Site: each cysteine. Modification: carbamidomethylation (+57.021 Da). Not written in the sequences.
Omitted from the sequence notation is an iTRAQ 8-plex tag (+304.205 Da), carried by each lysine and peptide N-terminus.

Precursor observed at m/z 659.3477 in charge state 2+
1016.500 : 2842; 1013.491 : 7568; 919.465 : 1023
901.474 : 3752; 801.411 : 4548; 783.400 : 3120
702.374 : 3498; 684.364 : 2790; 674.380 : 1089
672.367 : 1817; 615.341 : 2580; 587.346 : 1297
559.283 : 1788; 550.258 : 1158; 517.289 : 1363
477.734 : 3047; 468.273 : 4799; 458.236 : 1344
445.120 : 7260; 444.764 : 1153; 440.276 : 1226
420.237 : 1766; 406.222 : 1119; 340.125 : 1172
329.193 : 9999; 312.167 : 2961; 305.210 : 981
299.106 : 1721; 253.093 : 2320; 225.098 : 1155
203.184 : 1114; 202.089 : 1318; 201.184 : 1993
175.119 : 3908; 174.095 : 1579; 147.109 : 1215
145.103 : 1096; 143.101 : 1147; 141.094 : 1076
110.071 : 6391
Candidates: {"PDELTEPGR": 0.99}
PTMs: only the fixed ones | Error: -5.3 ppm | Share of listed intensity explained: 31% | Precursor neutral mass: 1316.681 Da | Residues the ladder does not order: P1-D2, P7-G8
Annotation: y1 = 175.119; y3 = 329.193; y4 = 458.236; y5 = 559.283; y6 = 672.367; y7 = 801.411; b2 = 517.289; y3-NH3 = 312.167; y7-H2O = 783.400; tag ion = 305.210

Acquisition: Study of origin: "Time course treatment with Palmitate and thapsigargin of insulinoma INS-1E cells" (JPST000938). Sample species: Rattus rattus. The sample: material: INS-1E insulinoma cells; strain: INS-1E. Proteins were digested with trypsin. Run on LTQ Orbitrap Velos, fragmented with HCD.